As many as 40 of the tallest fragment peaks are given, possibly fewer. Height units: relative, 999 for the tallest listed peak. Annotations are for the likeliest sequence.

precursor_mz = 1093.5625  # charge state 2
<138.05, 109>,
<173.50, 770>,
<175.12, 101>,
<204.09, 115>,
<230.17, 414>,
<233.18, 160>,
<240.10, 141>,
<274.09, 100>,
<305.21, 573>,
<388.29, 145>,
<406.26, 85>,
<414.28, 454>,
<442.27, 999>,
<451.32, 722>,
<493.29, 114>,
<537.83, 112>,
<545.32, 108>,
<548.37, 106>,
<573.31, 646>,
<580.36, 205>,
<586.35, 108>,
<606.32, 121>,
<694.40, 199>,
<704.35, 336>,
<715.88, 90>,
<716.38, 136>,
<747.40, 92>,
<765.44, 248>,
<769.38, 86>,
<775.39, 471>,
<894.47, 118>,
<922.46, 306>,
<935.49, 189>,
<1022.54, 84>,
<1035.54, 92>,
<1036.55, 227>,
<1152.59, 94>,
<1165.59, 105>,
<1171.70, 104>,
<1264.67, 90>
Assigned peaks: y1 451.32, y2 580.36, y3 694.40, y4 765.44, y6 1022.54, y8 1264.67, b1 442.27, b2 573.31, b3 704.35, b4 775.39, b5 922.46, b6 1035.54, a1 414.28, a2 545.32, a4 747.40, a5 894.47, cleaved tag 305.21
Rank 1: [TMTpro]-HMMAFIEQEANEK[TMTpro]
Conf.: 99%
Calculated monoisotopic mass: 2185.1157 Da
Mass error: -2.4 ppm
Matched intensity: 61%
Cleavages seen: 11 of 12
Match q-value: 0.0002
Observed mass: 2185.110 Da
Residues the ladder does not order: Q8-E9

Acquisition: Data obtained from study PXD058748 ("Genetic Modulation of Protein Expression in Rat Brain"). In terms of species, the sample is from Rattus norvegicus. Sample details: material: whole brain. Digestion of the proteins employed trypsin. For these measurements the instrument was Orbitrap Fusion and fragmentation was done by HCD.